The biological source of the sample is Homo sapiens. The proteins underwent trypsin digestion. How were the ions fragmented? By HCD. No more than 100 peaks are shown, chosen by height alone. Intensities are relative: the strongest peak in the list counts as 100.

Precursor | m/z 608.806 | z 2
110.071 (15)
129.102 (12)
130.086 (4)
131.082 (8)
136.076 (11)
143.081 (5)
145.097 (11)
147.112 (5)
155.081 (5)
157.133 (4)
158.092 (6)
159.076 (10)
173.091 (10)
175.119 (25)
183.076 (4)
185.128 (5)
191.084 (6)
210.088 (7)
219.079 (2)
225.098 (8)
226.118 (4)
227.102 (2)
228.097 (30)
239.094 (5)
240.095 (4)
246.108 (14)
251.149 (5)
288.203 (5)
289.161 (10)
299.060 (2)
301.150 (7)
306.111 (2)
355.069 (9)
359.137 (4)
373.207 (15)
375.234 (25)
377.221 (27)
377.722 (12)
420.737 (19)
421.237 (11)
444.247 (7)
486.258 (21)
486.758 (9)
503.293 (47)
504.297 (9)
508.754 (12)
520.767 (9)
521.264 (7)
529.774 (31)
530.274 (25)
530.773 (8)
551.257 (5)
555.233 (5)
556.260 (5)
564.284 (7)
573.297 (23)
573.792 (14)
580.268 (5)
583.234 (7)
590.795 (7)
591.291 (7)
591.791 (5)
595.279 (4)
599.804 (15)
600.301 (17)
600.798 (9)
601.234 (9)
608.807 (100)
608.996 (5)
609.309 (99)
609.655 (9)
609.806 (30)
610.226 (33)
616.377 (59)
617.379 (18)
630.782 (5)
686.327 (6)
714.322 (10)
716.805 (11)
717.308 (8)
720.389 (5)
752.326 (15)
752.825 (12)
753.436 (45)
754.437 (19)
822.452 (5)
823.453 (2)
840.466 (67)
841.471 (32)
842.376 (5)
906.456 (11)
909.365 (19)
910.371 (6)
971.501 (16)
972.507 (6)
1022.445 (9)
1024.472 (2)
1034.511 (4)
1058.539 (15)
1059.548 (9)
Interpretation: ASSMSHLQSLR
Reliability: 99%
Also possible: n/a
Elemental formula: C49H85N17O17S
Calculated mass: 1215.6030 Da
Explained intensity: 72%
Organism: Homo sapiens
Neutral mass: 1215.597 Da
Residues whose order the peaks leave open: A1-S2
Peak labels: immonium H (110.071) | a(2) (131.082) | y(1)-NH3 (158.092) | b(2) (159.076) | y(1) (175.119) | int. SM-CO (191.084) | int. SM (219.079) | int. SH (225.098) | b(3)-H2O (228.097) | b(3) (246.108) | int. HL (251.149) | y(2) (288.203) | int. SSM (306.111) | b(4)-H2O (359.137) | y(3) (375.234) | y(6)(2+) (377.221) | y(6)(2+) M+1 (377.722) | y(7)(2+) (420.737) | y(7)(2+) M+1 (421.237) | y(8)(2+) (486.258) | y(8)(2+) M+1 (486.758) | y(4) (503.293) | y(4) M+1 (504.297) | y(9)-H2O(2+) (520.767) | y(9)-H2O(2+) M+1 (521.264) | y(9)(2+) (529.774) | y(9)(2+) M+1 (530.274) | y(9)(2+) M+2 (530.773) | y(10)-H2O(2+) (564.284) | b(6)-H2O (583.234) | parent-H2O(2+) (599.804) | parent-H2O(2+) M+1 (600.301) | parent-H2O(2+) M+2 (600.798) | b(6) (601.234) | parent(2+) (608.807) | parent(2+) M+1 (609.309) | parent(2+) M+2 (609.806) | y(5) (616.377) | y(5) M+1 (617.379) | a(7) (686.327) | b(7) (714.322) | y(6) (753.436) | y(6) M+1 (754.437) | y(7)-H2O (822.452) | y(7)-H2O M+1 (823.453) | y(7) (840.466) | y(7) M+1 (841.471) | b(8) (842.376) | y(8) (971.501) | y(8) M+1 (972.507) | y(9) (1058.539) | y(9) M+1 (1059.548)